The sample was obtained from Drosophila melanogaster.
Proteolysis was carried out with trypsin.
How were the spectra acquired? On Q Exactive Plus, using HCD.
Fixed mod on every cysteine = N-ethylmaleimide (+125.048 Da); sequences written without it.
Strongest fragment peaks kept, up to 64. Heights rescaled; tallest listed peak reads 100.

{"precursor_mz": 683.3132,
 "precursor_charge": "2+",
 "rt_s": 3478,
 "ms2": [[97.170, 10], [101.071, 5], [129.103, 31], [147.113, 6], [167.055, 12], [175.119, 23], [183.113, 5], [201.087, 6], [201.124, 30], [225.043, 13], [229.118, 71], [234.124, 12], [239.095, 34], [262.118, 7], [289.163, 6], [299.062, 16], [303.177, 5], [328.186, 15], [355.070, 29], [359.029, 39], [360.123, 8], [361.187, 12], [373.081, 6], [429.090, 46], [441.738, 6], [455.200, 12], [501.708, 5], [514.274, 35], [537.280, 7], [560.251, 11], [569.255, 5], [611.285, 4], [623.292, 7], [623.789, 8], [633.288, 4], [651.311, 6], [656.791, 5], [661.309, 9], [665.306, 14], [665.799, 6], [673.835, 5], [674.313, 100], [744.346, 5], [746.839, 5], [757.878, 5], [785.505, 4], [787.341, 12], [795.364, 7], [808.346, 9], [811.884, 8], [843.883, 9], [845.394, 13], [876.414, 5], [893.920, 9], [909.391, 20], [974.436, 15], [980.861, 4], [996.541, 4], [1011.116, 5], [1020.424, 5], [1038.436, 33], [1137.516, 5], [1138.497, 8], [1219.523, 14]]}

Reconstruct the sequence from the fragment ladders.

The precursor m/z of 683.3132 at charge 2+ translates to a neutral mass of 1364.612 Da.

y series, read from the C-terminus, beginning at water plus a proton (19.018):
y1 175.119: +156.101 = R
y2 289.163: +114.044 = N
y4 514.274: +225.111 = possibly P + Q (order not shown)
y5 661.309: +147.035 = M(+15.99)
y6 808.346: +147.037 = M(+15.99)
y7 909.391: +101.045 = T
y8 1038.436: +129.045 = E
Remainder from the last y ion to MH+: 327.18 = a gap, left open

b ions read from the N-terminal end; the starting point is a proton (1.007):
b2 229.118: +228.111 = possibly D + L/I, or E + V, or M + P (order not shown)
b3 328.186: +99.068 = V

What the steps support is <gap 228.111>VETM(ox)M(ox)<gap 225.111>NR; they leave the rest open.

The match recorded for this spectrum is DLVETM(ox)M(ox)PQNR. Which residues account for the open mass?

DL accounts for the 228.111 gap (calc. 228.111).
PQ accounts for the 225.111 gap (calc. 225.111).
Its calculated mass is 1364.606 Da, and the precursor gives 1364.612.

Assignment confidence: 0.99
Peaks accounted for: 101.071 imm. Q | 175.119 y1 | 201.124 a2 | 229.118 b2 | 289.163 y2 | 328.186 b3 | 455.200 y7^2 | 514.274 y4 | 560.251 y9-18^2 | 569.255 y9^2 | 651.311 parent-64^2 | 661.309 y5 | 744.346 y6-64 | 808.346 y6 | 845.394 y7-64 | 909.391 y7 | 974.436 y8-64 | 1020.424 y8-18 | 1038.436 y8